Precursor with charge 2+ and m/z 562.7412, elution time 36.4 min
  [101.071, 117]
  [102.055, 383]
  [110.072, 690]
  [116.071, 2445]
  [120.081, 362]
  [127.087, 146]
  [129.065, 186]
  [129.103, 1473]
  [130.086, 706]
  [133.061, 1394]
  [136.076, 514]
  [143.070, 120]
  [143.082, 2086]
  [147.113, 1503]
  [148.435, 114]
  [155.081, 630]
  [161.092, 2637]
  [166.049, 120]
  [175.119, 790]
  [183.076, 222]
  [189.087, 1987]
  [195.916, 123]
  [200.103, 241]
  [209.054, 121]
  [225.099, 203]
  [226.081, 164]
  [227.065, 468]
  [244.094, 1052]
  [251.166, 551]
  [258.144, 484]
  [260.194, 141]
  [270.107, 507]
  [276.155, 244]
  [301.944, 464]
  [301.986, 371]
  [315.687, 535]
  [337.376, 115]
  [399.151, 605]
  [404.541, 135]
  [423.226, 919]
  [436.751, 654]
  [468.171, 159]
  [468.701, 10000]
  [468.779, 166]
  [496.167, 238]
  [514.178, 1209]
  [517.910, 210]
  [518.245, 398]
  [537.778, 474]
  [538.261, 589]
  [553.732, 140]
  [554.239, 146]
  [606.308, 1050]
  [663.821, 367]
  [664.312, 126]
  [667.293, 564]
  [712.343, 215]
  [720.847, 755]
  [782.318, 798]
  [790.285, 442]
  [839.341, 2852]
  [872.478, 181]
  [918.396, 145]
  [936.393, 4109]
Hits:
1. STPGDEDFEK (prob. 99%)
Formula: C47H69N11O21; Bond coverage: 7 of 9; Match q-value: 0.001; Neutral mass: 1123.468 Da; Termini: one end was not made by the enzyme; Residues whose order the peaks leave open: S1-T2, E6-D7
Interpreted peaks:
imm E 102.055
imm F 120.081
int. PG-CO 127.087
y1-H2O 129.103
y1-NH3 130.086
y1 147.113
int. PG 155.081
a2 161.092
b2 189.087
a3 258.144
int. PGD 270.107
y2 276.155
int. PGDE 399.151
y3 423.226
y8++ 468.701
int. PGDED 514.178
prec-H2O++ 553.732
prec-H2O++ M+1 554.239
y5 667.293
y6 782.318
y7 839.341
y8 936.393

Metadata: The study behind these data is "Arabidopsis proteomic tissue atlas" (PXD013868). Sampled organism(s): Arabidopsis thaliana. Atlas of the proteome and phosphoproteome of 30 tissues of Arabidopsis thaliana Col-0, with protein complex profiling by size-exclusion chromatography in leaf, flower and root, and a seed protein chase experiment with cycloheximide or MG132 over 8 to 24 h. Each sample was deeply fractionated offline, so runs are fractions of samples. The sample: strain: Columbia-0; genotype: wild type. Protein cleavage by trypsin. Run on Q Exactive HF, fragmented with HCD.